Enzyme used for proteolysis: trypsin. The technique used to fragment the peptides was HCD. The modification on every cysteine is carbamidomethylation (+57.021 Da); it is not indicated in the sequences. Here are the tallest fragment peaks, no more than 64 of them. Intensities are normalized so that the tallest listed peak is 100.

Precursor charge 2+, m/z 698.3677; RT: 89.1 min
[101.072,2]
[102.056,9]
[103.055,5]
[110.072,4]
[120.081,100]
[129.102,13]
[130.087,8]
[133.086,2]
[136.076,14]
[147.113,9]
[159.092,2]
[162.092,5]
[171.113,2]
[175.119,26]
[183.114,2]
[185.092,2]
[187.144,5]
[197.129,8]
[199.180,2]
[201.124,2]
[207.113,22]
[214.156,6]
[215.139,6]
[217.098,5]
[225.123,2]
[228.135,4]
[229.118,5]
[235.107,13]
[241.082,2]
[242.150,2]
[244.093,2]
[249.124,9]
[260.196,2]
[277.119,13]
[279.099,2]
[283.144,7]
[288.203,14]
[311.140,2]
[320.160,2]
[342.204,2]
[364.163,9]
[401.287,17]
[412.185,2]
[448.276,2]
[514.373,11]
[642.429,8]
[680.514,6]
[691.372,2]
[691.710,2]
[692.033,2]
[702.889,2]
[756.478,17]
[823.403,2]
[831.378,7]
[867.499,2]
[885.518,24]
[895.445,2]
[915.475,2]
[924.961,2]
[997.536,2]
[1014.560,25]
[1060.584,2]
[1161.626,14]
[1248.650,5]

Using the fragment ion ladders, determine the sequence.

The precursor ion at m/z 698.3677 carries charge 2+, so its neutral mass is 1394.721 Da.

y ions, from the C-terminus, starting at water plus a proton (19.018):
y1 175.119: +156.101 = R
y2 288.203: +113.084 = L/I
y3 401.287: +113.084 = L/I
y4 514.373: +113.086 = L/I
y5 642.429: +128.056 = Q
y6 756.478: +114.049 = N
y7 885.518: +129.040 = E
y8 1014.560: +129.042 = E
y9 1161.626: +147.066 = F
y10 1248.650: +87.024 = S
Interval from the last y ion to the full peptide (MH+): 147.08 = F

We match the spectrum to FSFEENQILIR, calculated mass 1394.719 Da. The masses do not tell L from I, so that choice is not read from the ladders.

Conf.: 0.99
Fragment matches: {"101.072": "imm. Q", "102.056": "imm. E", "120.081": "imm. F", "175.119": "y1", "207.113": "a2", "214.156": "QI-CO internal", "217.098": "b2-H2O", "235.107": "b2", "242.150": "QI internal", "244.093": "EN internal", "249.124": "FE-CO internal", "277.119": "FE internal", "288.203": "y2", "364.163": "b3-H2O", "401.287": "y3", "514.373": "y4", "642.429": "y5", "756.478": "y6", "867.499": "y7-H2O", "885.518": "y7", "997.536": "y8-NH3", "1014.560": "y8", "1161.626": "y9", "1248.650": "y10"}